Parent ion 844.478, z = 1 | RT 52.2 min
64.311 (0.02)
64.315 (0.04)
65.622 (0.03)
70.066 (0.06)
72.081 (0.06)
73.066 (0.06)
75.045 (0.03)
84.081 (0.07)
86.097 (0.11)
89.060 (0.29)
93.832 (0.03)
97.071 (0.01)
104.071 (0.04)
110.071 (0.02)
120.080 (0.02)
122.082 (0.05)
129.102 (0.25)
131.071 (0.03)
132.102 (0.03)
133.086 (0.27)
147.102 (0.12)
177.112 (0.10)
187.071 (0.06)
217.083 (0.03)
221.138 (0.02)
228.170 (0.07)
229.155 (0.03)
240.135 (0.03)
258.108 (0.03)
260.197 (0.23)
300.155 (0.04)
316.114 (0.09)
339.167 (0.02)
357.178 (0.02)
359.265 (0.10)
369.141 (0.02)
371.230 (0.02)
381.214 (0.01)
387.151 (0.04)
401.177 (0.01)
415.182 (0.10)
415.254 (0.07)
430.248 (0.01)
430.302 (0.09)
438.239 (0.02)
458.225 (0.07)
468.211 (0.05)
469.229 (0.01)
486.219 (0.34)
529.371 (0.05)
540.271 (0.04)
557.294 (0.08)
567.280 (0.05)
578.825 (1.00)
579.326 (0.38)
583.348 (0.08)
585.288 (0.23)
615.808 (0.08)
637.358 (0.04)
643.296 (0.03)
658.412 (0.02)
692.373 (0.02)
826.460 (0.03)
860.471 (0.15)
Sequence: GEEVAVKI
Assignment confidence: 50%
Runners-up: GEEVAVKL (50%)
Measured neutral mass: 843.471 Da
Identified fragments, taking the likeliest candidate: imm V 72.081, imm K-17 84.081, imm L/I 86.097, y_1 132.102, b_2 187.071, y_2 260.197, int(EVA) 300.155, b_3 316.114, y_3 359.265, b_4 415.182, y_4 430.302, a_5 458.225, b_5-18 468.211, b_5 486.219, y_5 529.371, a_6 557.294, b_6-18 567.280, b_6 585.288, y_6 658.412, precursor-18 826.460

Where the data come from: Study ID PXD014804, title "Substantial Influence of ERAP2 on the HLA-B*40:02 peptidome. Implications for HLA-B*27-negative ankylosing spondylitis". The sample originates from Homo sapiens. Sample conditions: strain: HMy2.C1R transfected with HLA-B*40:02; material: B lymphoblastoid cells; extract: HLA class I-bound peptides (W6/32 immunoaffinity, acid elution). Digestion protocol: none (no protease). How were the spectra acquired? On Q Exactive, using HCD.